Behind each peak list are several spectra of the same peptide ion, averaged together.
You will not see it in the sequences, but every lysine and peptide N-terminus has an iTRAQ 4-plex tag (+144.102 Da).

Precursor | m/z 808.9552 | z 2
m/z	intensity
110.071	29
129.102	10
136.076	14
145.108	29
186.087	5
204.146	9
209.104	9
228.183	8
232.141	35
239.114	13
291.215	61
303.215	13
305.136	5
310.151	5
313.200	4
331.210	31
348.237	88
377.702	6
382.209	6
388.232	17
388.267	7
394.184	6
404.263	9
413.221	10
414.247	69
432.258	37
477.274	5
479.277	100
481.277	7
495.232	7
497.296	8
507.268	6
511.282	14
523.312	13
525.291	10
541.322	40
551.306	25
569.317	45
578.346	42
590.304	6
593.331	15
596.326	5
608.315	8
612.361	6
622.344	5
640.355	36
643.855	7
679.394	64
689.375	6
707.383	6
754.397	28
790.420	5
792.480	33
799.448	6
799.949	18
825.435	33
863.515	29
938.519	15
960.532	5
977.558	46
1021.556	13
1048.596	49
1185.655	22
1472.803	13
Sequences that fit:
* SVTHANALTVMGK 99%
Mods: only the fixed ones
Molecular formula: C64[13C]6H121N19[15N]2O20S
Share of listed intensity explained: 88%
Bond coverage: 12 of 12
Fragment annotation:
  110.071 H immonium
  145.108 intact tag
  186.087 AN internal
  204.146 a1
  209.104 HA internal
  232.141 b1
  239.114 TH internal
  291.215 y1
  303.215 a2
  310.151 THA internal
  313.200 b2-18
  331.210 b2
  348.237 y2
  377.702 b6(2+)
  388.232 y6-17(2+)
  394.184 HANA internal
  404.263 a3
  413.221 b7(2+)
  414.247 b3-18
  432.258 b3
  479.277 y3
  511.282 b9-18(2+)
  541.322 a4
  551.306 b4-18
  569.317 b4
  578.346 y4
  593.331 y10(2+)
  612.361 a5
  622.344 b5-18
  640.355 b5
  643.855 y11(2+)
  679.394 y5
  754.397 b6
  792.480 y6
  799.949 p-18(2+)
  825.435 b7
  863.515 y7
  938.519 b8
  960.532 y8-17
  977.558 y8
  1021.556 b9-18
  1048.596 y9
  1185.655 y10

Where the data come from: The material is from Plasmodium falciparum. How were the ions fragmented? By HCD.